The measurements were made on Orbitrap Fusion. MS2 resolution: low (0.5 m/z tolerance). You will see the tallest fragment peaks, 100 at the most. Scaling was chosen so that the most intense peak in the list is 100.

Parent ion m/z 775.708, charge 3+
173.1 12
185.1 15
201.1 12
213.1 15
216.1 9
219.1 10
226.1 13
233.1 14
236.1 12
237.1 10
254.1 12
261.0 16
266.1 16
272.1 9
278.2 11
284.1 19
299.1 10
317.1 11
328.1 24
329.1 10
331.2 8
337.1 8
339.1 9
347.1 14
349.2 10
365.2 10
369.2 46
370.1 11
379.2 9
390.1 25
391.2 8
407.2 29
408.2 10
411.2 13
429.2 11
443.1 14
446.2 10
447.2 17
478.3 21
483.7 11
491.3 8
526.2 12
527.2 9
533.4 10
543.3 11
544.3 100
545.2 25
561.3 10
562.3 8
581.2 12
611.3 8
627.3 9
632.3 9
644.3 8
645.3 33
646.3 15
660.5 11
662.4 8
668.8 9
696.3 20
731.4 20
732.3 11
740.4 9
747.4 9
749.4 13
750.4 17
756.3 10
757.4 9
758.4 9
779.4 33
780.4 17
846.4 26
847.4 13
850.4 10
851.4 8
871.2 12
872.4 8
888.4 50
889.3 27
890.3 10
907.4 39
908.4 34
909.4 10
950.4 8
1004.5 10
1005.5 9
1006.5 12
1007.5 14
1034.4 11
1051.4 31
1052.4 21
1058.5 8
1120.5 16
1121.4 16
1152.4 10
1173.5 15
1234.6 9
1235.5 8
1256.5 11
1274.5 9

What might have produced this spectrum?
VK(+8)IEPGVDPDDTYNETPYEK(+8) (99%)

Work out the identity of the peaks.
- 544.3: y4
- 888.4: y7
- 645.3: y5
- 1051.4: y8
- 889.3: y7 isotope
- 846.4: b8
- 545.2: y4 isotope
- 478.3: b4
- 1052.4: y8 isotope
- 731.4: b7
- 284.1: y2
- 447.2: y3
- 266.1: y2-H2O
- 646.3: y5 isotope
- 1173.5: b11
- 236.1: b2
- 526.2: y4-H2O or y8++
- 429.2: y3-H2O
- 1034.4: y8-NH3
- 732.3: b7 isotope
- 349.2: b3
- 219.1: b2-NH3
- 1152.4: y9
- 756.3: y6-H2O
- 740.4: y12++
- 627.3: y5-H2O
- 632.3: b6
- 331.2: b3-H2O
- 1058.5: b10

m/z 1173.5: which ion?
m/z: 1173.5 | Ion: b11 | Description: the first 11 residues (VKIEPGVDPDD), charge 1+

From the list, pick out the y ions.
y2, y3, y4, y5, y7, y8, y9 and y12.

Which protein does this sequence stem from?
Aminopeptidase B (RNPEP, Q9H4A4), residues 397 to 416.